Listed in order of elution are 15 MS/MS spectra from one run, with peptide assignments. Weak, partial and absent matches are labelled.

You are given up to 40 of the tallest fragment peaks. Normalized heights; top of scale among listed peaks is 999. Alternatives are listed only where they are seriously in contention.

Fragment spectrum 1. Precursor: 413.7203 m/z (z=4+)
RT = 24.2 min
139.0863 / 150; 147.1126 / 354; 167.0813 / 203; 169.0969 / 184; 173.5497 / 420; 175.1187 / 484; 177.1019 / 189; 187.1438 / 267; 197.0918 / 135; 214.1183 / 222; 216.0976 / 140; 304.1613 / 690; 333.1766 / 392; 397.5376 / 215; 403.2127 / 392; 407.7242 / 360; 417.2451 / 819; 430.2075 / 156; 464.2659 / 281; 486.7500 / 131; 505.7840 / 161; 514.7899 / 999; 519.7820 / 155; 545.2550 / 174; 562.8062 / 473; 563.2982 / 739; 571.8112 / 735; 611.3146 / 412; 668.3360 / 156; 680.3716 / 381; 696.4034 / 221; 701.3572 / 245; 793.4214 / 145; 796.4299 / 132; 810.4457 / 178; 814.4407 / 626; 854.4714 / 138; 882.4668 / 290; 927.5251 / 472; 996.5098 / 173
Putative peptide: C(cam)KVNNKDLPS(-h2o)PIER
Reliability: 0.40
Runners-up: nothing close
Peak identities: [(175.1187, "y1"), (304.1613, "y2"), (417.2451, "y3"), (430.2075, "b7++"), (486.7500, "b8++"), (680.3716, "y6")]

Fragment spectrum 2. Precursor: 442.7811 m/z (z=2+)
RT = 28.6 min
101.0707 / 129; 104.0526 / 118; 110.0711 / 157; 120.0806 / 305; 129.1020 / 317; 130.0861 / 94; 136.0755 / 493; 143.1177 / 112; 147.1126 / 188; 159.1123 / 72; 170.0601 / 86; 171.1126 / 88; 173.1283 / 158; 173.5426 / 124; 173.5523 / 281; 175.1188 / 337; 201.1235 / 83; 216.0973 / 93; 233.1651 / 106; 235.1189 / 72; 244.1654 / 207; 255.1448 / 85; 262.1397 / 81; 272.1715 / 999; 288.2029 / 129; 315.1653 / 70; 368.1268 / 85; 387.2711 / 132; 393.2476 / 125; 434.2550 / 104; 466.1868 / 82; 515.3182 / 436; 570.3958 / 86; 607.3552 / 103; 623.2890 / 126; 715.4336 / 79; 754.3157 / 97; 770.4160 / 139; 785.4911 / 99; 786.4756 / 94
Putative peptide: VSQVKVPK
Reliability: 0.65
Runners-up: nothing close
Peak identities: [(101.0707, "Imm-Q"), (129.1020, "y1-H2O"), (130.0861, "y1-NH3"), (147.1126, "y1"), (159.1123, "a2"), (244.1654, "y2"), (315.1653, "b3"), (393.2476, "y7++"), (570.3958, "y5"), (785.4911, "y7")]

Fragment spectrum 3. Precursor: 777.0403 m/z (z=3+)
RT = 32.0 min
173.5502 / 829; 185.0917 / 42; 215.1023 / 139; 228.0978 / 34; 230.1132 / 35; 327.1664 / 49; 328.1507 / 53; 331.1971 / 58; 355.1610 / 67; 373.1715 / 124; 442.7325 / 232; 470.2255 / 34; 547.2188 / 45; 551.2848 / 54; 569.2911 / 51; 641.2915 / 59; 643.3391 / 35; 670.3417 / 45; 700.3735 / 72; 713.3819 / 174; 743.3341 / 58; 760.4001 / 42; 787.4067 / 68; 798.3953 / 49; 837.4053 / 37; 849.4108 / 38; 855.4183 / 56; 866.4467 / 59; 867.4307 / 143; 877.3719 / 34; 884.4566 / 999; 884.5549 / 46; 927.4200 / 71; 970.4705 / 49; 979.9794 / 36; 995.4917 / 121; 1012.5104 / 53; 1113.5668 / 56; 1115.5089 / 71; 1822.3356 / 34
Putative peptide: unidentified

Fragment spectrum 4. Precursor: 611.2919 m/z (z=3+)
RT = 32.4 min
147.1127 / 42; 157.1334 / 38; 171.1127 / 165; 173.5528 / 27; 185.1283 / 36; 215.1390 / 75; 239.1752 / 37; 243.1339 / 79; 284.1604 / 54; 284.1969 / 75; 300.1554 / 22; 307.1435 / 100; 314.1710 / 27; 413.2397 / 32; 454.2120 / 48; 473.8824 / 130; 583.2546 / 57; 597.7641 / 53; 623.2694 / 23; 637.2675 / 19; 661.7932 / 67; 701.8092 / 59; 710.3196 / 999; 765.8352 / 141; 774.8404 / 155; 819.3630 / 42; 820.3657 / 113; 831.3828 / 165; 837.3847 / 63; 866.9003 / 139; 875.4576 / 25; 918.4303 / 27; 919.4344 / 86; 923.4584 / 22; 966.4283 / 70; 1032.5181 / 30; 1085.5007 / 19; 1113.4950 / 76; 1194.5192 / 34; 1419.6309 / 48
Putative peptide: ALDEAQ(deam)TGTITYEQYK
Reliability: 0.40
Runners-up: nothing close
Peak identities: [(147.1127, "y1"), (157.1334, "a2"), (185.1283, "b2"), (300.1554, "b3"), (831.3828, "y6"), (1085.5007, "b11-NH3")]

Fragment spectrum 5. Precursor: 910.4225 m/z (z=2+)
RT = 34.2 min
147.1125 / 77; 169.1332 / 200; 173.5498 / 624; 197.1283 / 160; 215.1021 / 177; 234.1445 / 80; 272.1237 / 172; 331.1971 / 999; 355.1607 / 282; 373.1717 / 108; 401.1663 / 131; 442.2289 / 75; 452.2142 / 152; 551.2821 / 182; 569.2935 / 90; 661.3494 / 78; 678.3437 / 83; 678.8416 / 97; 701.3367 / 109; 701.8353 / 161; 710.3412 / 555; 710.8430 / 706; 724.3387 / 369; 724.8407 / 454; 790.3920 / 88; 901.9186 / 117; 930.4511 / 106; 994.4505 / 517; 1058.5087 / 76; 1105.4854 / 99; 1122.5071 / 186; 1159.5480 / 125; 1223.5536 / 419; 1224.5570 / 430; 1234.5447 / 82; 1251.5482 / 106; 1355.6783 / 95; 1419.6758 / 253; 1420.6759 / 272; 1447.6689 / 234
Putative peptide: VDGTPVT(fo)QGM(ox)ETTQPSK
Reliability: 0.90
Runners-up: nothing close
Precursor error: -0.1 ppm
Peak identities: [(147.1125, "y1"), (169.1332, "PV-CO internal"), (197.1283, "PV internal"), (215.1021, "b2"), (234.1445, "y2"), (272.1237, "b3"), (331.1971, "y3"), (355.1607, "b4-H2O"), (373.1717, "b4"), (442.2289, "y4-NH3"), (452.2142, "b5-H2O"), (551.2821, "b6-H2O"), (569.2935, "b6"), (661.3494, "y6"), (724.3387, "y13++"), (724.8407, "y13++ isotope"), (790.3920, "y7"), (930.4511, "y9-CH4SO"), (994.4505, "y9"), (1058.5087, "y10-CH4SO"), (1105.4854, "y10-NH3"), (1122.5071, "y10"), (1251.5482, "y11"), (1447.6689, "y13")]

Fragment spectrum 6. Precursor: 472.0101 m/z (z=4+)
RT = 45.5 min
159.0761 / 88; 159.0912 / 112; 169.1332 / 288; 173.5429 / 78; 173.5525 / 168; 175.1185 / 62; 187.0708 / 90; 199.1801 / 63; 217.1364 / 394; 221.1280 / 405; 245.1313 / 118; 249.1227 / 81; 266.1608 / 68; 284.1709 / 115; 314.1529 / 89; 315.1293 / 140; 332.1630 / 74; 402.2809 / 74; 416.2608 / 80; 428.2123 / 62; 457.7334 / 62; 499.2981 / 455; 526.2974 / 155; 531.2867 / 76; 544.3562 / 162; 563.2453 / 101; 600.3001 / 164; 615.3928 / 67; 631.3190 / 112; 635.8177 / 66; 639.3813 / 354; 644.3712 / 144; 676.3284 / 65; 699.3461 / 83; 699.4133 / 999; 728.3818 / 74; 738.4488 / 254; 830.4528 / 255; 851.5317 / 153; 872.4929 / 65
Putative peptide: PAHLATHWVADAAAAVRK
Reliability: 0.90
Runners-up: nothing close
Precursor error: -0.3 ppm; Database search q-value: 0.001; Species: Mus musculus
Peak identities: [(159.0912, "Imm-W"), (402.2809, "y3"), (457.7334, "b8++"), (544.3562, "y5"), (600.3001, "b11++"), (615.3928, "y6"), (635.8177, "b12++"), (728.3818, "b7"), (872.4929, "y9")]

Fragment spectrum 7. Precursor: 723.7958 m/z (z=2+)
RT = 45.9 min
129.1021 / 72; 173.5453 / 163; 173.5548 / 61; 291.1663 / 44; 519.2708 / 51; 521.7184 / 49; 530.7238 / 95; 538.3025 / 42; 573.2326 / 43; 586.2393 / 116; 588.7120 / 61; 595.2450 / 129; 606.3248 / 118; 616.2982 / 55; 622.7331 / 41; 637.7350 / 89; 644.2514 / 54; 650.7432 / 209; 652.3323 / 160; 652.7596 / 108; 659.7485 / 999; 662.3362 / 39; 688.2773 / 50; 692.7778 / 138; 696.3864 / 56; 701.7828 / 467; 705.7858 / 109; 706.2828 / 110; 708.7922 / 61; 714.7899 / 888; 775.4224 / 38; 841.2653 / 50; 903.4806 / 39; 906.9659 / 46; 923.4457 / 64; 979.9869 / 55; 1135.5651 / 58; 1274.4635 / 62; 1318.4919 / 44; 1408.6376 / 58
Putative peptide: AADETWEPFASGK with a calcium ion in place of two protons (+37.947 Da) (unlocalised)
Reliability: 0.90
Runners-up: nothing close
Species: Bos taurus
Peak identities: [(129.1021, "y1-H2O"), (291.1663, "y3"), (521.7184, "y9-H2O++"), (530.7238, "y9++"), (586.2393, "y10-H2O++"), (595.2450, "y10++"), (606.3248, "y6"), (644.2514, "y11-NH3++"), (652.7596, "y11++"), (688.2773, "y12++"), (714.7899, "precursor-H2O++"), (841.2653, "b7")]

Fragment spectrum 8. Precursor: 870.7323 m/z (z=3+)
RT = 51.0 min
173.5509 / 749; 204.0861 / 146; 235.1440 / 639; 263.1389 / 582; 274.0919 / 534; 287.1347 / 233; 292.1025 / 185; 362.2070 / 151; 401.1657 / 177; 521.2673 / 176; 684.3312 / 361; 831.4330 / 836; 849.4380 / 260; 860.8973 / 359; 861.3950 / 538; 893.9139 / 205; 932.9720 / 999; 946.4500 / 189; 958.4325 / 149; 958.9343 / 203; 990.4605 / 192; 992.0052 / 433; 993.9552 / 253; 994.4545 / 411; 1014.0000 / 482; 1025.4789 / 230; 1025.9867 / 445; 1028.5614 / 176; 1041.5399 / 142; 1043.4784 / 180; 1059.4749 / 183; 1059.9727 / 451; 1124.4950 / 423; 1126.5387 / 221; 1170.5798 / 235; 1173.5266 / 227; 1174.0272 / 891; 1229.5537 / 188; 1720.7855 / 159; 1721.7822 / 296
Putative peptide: YVVEMAEGSNGNKWDMIYSGTTR selected as M+2
Reliability: 0.90
Runners-up: nothing close
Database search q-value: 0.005; Species: Mus musculus
Peak identities: [(235.1440, "a2"), (263.1389, "b2"), (362.2070, "b3"), (521.2673, "y5"), (684.3312, "y6"), (893.9139, "y16++"), (958.4325, "y17++"), (958.9343, "y17++ isotope"), (993.9552, "y18++"), (994.4545, "y18++ isotope"), (1025.4789, "y9-H2O"), (1043.4784, "y9"), (1059.4749, "y19++"), (1059.9727, "y19++ isotope"), (1173.5266, "y21++"), (1174.0272, "y21++ isotope"), (1229.5537, "y10")]

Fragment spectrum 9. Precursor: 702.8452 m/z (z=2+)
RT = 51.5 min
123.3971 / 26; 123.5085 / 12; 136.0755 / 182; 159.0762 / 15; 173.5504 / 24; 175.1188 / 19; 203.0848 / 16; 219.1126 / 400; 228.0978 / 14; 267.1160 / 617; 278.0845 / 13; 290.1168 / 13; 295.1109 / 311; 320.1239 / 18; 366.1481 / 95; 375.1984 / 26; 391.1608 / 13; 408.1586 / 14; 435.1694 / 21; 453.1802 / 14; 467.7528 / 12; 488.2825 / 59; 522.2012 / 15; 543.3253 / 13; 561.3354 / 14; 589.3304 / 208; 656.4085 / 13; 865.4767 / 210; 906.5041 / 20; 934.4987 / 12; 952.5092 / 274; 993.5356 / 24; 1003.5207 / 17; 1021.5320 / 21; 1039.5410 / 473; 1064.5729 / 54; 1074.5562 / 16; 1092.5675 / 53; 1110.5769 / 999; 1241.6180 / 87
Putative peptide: no peptide assigned

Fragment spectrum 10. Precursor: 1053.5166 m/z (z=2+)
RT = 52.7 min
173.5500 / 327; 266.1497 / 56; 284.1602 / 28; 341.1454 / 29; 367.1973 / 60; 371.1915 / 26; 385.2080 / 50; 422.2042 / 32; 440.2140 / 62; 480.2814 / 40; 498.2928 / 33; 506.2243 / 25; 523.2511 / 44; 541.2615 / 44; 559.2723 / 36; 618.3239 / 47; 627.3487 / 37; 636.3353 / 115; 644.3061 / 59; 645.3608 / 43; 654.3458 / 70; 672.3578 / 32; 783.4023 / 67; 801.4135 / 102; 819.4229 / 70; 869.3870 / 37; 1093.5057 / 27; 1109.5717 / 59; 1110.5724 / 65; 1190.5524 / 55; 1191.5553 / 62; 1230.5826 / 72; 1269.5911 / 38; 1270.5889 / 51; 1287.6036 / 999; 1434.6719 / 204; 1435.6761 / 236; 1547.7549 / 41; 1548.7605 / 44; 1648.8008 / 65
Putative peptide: SSPSVTLFPPSSEELE(cam)TNK
Reliability: 0.15
Runners-up: SSPSVTLFPPSSEE(cam)LETNK 0.10; SSPSVTLFPPSSE(cam)ELETNK 0.10
Positional isomers that this scan does not fully resolve.
Peak identities for the leading candidate: [(266.1497, "PSV-H2O internal"), (284.1602, "PSV internal"), (341.1454, "b4-H2O"), (371.1915, "SPSV internal"), (385.2080, "PSVT internal"), (440.2140, "b5-H2O"), (498.2928, "PSVTL internal"), (541.2615, "b6-H2O"), (559.2723, "b6"), (644.3061, "y11++"), (645.3608, "PSVTLF internal"), (654.3458, "b7-H2O"), (672.3578, "b7"), (801.4135, "b8-H2O"), (819.4229, "b8"), (1093.5057, "y9"), (1190.5524, "y10"), (1191.5553, "y10 isotope"), (1269.5911, "y11-H2O"), (1270.5889, "y11-NH3"), (1287.6036, "y11"), (1434.6719, "y12"), (1435.6761, "y12 isotope"), (1547.7549, "y13"), (1548.7605, "y13 isotope"), (1648.8008, "y14")]

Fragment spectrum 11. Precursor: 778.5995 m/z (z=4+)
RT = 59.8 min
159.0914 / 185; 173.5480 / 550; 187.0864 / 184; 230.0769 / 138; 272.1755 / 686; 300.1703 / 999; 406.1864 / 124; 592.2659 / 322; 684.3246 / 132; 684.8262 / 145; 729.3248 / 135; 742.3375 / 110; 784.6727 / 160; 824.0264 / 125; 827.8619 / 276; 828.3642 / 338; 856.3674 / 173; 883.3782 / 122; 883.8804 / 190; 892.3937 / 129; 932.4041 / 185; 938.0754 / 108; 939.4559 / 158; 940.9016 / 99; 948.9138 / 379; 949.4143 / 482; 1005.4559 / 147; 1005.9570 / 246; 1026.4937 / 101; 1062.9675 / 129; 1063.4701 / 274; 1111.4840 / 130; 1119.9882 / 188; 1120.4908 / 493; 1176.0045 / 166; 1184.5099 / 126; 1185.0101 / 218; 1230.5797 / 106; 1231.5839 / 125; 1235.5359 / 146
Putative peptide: LWLDNTENDLNQGDDHGFSPLHWAC(cam)R selected as M+1
Reliability: 0.85
Runners-up: nothing close
Species: Mus musculus
Peak identities: [(159.0914, "Imm-W"), (230.0769, "DN internal"), (272.1755, "a2"), (300.1703, "b2"), (406.1864, "y3"), (592.2659, "y4"), (684.3246, "y11++"), (684.8262, "y11++ isotope"), (729.3248, "y5"), (827.8619, "y14++"), (828.3642, "y14++ isotope"), (883.3782, "y15-NH3++"), (883.8804, "y15-NH3++ isotope"), (939.4559, "y7"), (940.9016, "b16++"), (948.9138, "y16++"), (949.4143, "y16++ isotope"), (1005.4559, "y17++"), (1005.9570, "y17++ isotope"), (1026.4937, "y8"), (1062.9675, "y18++"), (1063.4701, "y18++ isotope"), (1111.4840, "y19-NH3++"), (1119.9882, "y19++"), (1120.4908, "y19++ isotope"), (1176.0045, "y20-NH3++"), (1184.5099, "y20++"), (1185.0101, "y20++ isotope"), (1230.5797, "y10"), (1231.5839, "y10 isotope")]

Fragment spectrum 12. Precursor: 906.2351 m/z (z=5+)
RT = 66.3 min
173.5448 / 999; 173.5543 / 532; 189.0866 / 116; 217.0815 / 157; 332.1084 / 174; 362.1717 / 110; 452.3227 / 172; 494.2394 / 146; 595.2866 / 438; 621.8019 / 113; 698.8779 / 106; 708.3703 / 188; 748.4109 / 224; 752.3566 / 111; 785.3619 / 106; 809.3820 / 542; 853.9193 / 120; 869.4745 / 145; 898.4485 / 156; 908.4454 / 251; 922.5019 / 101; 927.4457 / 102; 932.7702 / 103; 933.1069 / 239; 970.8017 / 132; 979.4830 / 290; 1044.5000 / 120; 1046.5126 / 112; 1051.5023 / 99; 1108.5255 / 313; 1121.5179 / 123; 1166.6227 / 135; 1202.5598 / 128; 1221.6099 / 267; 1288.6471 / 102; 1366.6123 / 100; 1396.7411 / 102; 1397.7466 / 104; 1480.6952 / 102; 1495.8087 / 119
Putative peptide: SEDVLDYGPFKDIPAYSQDTFKVHYENNSPFLTITSMTR selected as M+1
Reliability: 0.55
Runners-up: nothing close
Peak identities: [(189.0866, "a2"), (217.0815, "b2"), (332.1084, "b3"), (494.2394, "y4"), (595.2866, "y5"), (708.3703, "y6"), (922.5019, "y8"), (1121.5179, "b20++"), (1166.6227, "y10"), (1366.6123, "b12")]

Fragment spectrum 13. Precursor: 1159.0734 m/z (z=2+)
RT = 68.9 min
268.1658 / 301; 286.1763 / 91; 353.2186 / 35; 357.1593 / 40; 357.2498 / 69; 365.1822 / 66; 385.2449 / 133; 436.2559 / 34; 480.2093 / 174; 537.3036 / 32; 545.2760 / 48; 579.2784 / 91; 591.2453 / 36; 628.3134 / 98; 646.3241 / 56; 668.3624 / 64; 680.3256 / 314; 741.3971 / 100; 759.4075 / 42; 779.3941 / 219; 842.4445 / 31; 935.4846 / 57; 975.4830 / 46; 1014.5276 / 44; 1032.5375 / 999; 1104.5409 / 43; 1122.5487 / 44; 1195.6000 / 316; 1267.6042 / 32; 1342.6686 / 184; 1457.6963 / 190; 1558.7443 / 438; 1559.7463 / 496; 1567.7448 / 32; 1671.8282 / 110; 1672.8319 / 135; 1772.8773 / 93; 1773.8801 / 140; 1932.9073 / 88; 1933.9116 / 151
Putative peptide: ATLVC(cam)TITDFYPGVVTVDW(diox)K
Reliability: 0.90
Runners-up: nothing close
Precursor error: -1.1 ppm; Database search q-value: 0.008
Peak identities: [(268.1658, "b3-H2O"), (286.1763, "b3"), (353.2186, "PGVV internal"), (357.2498, "a4"), (365.1822, "y2"), (385.2449, "b4"), (480.2093, "y3"), (545.2760, "b5"), (579.2784, "y4"), (628.3134, "b6-H2O"), (646.3241, "b6"), (680.3256, "y5"), (741.3971, "b7-H2O"), (759.4075, "b7"), (779.3941, "y6"), (842.4445, "b8-H2O"), (935.4846, "y8"), (975.4830, "b9"), (1014.5276, "y9-H2O"), (1032.5375, "y9"), (1104.5409, "b10-H2O"), (1122.5487, "b10"), (1195.6000, "y10"), (1267.6042, "b11-H2O"), (1342.6686, "y11"), (1457.6963, "y12"), (1558.7443, "y13"), (1559.7463, "y13 isotope"), (1671.8282, "y14"), (1672.8319, "y14 isotope"), (1772.8773, "y15"), (1773.8801, "y15 isotope"), (1932.9073, "y16"), (1933.9116, "y16 isotope")]

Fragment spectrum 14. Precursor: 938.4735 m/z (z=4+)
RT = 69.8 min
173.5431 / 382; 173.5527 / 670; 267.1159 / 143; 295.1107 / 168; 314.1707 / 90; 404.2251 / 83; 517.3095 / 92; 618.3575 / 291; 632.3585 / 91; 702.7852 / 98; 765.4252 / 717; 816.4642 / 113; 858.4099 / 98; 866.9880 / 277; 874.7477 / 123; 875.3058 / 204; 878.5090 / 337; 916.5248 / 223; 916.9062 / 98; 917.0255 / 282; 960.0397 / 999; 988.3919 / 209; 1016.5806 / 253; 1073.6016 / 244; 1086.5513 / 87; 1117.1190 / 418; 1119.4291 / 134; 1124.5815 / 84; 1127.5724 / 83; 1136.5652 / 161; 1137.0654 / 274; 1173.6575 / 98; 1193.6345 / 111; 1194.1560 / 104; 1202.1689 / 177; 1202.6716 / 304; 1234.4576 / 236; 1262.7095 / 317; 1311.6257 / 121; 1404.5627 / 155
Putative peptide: MYYC(cam)QELMDLGLSNLSVTNRVPSSLIFTIQTR selected as M+1
Reliability: 0.99
Runners-up: nothing close
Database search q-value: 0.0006; Species: Mus musculus
Peak identities: [(267.1159, "a2"), (295.1107, "b2"), (404.2251, "y3"), (517.3095, "y4"), (618.3575, "y5"), (765.4252, "y6"), (816.4642, "y14++"), (866.9880, "y15++"), (875.3058, "b6"), (878.5090, "y7"), (916.5248, "y16++"), (917.0255, "y16++ isotope"), (960.0397, "y17++"), (988.3919, "b7"), (1016.5806, "y18++"), (1073.6016, "y19++"), (1117.1190, "y20++"), (1119.4291, "b8"), (1173.6575, "y21++"), (1202.1689, "y22++"), (1202.6716, "y22++ isotope"), (1234.4576, "b9"), (1262.7095, "y11"), (1404.5627, "b11")]

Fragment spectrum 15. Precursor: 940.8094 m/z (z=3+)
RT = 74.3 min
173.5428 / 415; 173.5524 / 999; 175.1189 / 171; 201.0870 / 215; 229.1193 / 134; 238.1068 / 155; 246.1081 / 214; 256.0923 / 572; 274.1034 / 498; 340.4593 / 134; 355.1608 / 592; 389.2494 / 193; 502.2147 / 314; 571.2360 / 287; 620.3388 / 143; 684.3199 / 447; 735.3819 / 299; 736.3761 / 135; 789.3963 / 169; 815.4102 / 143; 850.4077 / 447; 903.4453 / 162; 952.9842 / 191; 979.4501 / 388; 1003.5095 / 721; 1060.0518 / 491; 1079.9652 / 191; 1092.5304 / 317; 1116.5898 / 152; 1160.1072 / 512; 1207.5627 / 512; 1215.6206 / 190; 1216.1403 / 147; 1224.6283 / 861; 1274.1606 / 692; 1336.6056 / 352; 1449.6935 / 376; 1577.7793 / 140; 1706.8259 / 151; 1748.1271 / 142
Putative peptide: (cam)-DTVESLITVVEKLEDLEDC(cam)SVLTR
Reliability: 0.55
Runners-up: D(cam)TVESLITVVEKLEDLEDC(cam)SVLTR 0.10
Positional isomers that this scan does not fully resolve.
Peak identities for the leading candidate: [(175.1189, "y1"), (229.1193, "VE internal"), (246.1081, "a2"), (256.0923, "b2-H2O"), (274.1034, "b2"), (355.1608, "b3-H2O"), (389.2494, "y3"), (502.2147, "b4"), (571.2360, "b5-H2O"), (684.3199, "b6-H2O"), (735.3819, "y6"), (789.3963, "y13++"), (815.4102, "b7"), (850.4077, "y7"), (903.4453, "y15++"), (952.9842, "y16++"), (979.4501, "y8"), (1003.5095, "y17++"), (1060.0518, "y18++"), (1092.5304, "y9"), (1116.5898, "y19++"), (1160.1072, "y20++"), (1207.5627, "y10"), (1215.6206, "y21-H2O++"), (1224.6283, "y21++"), (1274.1606, "y22++"), (1336.6056, "y11"), (1449.6935, "y12"), (1577.7793, "y13"), (1706.8259, "y14")]

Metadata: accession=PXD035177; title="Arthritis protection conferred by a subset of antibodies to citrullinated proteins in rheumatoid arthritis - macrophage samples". The biological material was derived from Mus musculus. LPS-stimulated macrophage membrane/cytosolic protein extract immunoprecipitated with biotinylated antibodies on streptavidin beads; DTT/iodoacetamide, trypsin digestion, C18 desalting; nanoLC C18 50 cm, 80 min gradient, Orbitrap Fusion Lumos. Recorded for this sample: material: macrophage protein extract; treatment: LPS stimulation overnight; dose: 500 ng/ml LPS; extract: immunoprecipitation with biotinylated monoclonal antibody. The enzyme used for digestion was trypsin. Note that the data were acquired on Orbitrap Fusion Lumos with HCD fragmentation.